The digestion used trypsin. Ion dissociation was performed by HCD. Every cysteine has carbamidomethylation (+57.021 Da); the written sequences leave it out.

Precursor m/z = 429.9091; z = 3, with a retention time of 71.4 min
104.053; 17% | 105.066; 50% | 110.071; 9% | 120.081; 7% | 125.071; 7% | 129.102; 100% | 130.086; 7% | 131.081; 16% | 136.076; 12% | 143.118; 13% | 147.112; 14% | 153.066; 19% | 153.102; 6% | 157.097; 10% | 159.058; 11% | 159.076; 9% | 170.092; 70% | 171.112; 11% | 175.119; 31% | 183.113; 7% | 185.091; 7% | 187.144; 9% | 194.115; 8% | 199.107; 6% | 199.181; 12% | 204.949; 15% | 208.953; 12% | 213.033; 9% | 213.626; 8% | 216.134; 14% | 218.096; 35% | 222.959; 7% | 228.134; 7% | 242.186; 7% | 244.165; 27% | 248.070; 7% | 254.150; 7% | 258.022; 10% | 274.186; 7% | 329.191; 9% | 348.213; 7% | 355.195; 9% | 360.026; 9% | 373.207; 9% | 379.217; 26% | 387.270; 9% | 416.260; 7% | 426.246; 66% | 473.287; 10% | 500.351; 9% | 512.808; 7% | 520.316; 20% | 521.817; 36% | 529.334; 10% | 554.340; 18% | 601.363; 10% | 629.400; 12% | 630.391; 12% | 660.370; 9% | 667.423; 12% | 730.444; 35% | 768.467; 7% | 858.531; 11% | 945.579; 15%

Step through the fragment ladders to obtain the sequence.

With a charge of 3+, the precursor at m/z 429.9091 amounts to 1286.705 Da as a neutral molecule.

In the y series, reading runs from the C-terminus and begins at water plus a proton (19.018):
y1 175.119: +156.101 = R
y2 274.186: +99.067 = V
y3 387.270: +113.084 = L/I
y4 500.351: +113.081 = L/I
y5 629.400: +129.049 = E
y6 730.444: +101.044 = T
y7 858.531: +128.087 = K
y8 945.579: +87.048 = S
Last y ion to MH+: 342.13 = a gap (residues unknown)

Combined: [342.13 Da]SKTELLVR. These steps give only the mass of each gap. Leu and Ile weigh the same, so both are written L.

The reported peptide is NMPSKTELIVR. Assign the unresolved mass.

Gap 342.13 -> NMP (342.136)
Peptide mass: 1286.702 Da (calculated).

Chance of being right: 99%
Fragment annotation: 175.12 y1, 274.19 y2, 387.27 y3, 500.35 y4, 629.40 y5, 730.44 y6, 858.53 y7, 945.58 y8, 473.29 y8^2, 521.82 y9^2, 348.21 y9^3, 512.81 y9-18^2, 218.10 a2, 104.05 immonium M